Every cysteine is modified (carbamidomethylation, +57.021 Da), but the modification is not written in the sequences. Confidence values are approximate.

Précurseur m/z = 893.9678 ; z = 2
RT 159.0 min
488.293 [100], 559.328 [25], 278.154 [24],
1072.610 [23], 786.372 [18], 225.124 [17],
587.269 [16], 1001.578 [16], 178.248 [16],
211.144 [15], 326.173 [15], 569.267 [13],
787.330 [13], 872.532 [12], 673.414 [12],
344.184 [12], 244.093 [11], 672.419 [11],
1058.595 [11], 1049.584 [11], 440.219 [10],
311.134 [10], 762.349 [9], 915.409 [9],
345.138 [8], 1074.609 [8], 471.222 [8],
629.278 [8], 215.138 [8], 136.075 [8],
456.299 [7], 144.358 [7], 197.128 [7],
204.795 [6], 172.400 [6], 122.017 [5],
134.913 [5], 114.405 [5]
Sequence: [Acetyl]-SLTNEQAESILAPLMK
Estimated confidence: secure
Mods: acetylation on the N-terminus
Formula: C77H131N19O27S
Error: +1.6 ppm
Matched intensity: 65%
Species: Caenorhabditis elegans
Measured neutral mass: 1785.921 Da
What each peak is:
488.293 [100] y4, 559.328 [25] y5, 278.154 [24] y2,
1072.610 [23] y10, 786.372 [18] b7, 225.124 [17] b2-H2O,
587.269 [16] b5, 1001.578 [16] y9, 178.248 [16] unassigned,
211.144 [15] internal PL, 326.173 [15] b3-H2O, 569.267 [13] unassigned,
787.330 [13] unassigned, 872.532 [12] y8, 673.414 [12] unassigned,
344.184 [12] b3, 244.093 [11] internal NE, 672.419 [11] y6,
1058.595 [11] unassigned, 1049.584 [11] unassigned, 440.219 [10] b4-H2O,
311.134 [10] unassigned, 762.349 [9] unassigned, 915.409 [9] b8,
345.138 [8] unassigned, 1074.609 [8] unassigned, 471.222 [8] unassigned,
629.278 [8] unassigned, 215.138 [8] a2, 136.075 [8] unassigned,
456.299 [7] unassigned, 144.358 [7] unassigned, 197.128 [7] unassigned,
204.795 [6] unassigned, 172.400 [6] unassigned, 122.017 [5] unassigned,
134.913 [5] unassigned, 114.405 [5] unassigned

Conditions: The sample is from Caenorhabditis elegans. Sample conditions: material: whole body; genotype: wild type; treatment: Escherichia coli OP50 (control); time: 12 h post L4 (young adult); medium: peptone-free medium plates. The proteins underwent trypsin digestion. Instrument: Orbitrap Fusion Lumos, HCD.